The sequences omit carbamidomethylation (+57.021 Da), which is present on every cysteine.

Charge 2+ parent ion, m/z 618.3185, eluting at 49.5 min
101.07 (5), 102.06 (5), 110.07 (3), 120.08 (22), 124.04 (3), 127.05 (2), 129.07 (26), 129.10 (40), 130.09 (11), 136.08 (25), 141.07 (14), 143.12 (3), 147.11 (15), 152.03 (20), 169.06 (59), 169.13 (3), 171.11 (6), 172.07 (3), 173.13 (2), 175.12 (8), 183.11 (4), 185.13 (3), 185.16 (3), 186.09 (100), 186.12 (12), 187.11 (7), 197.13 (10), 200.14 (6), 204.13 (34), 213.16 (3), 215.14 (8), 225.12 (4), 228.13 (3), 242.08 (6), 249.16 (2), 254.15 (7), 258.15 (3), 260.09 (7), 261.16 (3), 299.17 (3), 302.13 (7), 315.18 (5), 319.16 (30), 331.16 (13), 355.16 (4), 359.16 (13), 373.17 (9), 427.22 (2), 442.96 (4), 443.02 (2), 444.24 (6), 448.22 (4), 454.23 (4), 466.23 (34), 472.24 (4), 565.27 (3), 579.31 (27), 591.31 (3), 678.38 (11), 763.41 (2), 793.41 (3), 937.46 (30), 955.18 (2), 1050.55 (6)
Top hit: GQLGSDVLFN[+0.9840]GK (confident)
Chemical formula: C54H86N14O19
From protein: Glucose-6-phosphate isomerase (pgi, A0A0B7H033)
Position in protein: 100-111
Precursor neutral mass: 1234.622 Da
Residues the ladder does not order: G1-Q2, G4-S5
Peak labels: [(101.07, "immonium Q"), (120.08, "immonium F"), (129.10, "y1-18"), (130.09, "y1-17"), (143.12, "LG-28 internal"), (147.11, "y1"), (169.06, "b2-17"), (171.11, "LG internal"), (185.16, "VL-28 internal"), (186.09, "b2"), (186.12, "y2-18"), (187.11, "y2-17"), (204.13, "y2"), (213.16, "VL internal"), (242.08, "GSD-18 internal"), (258.15, "LGS internal"), (260.09, "GSD internal"), (261.16, "LF internal"), (299.17, "b3"), (302.13, "y3-17"), (319.16, "y3"), (359.16, "GSDV internal"), (373.17, "LGSD internal"), (448.22, "y4-18"), (466.23, "y4"), (579.31, "y5"), (678.38, "y6"), (793.41, "y7"), (937.46, "y9"), (1050.55, "y10")]

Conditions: Conditions of this sample: material: cell pellet. Proteolysis was carried out with trypsin. Data acquired on Q Exactive.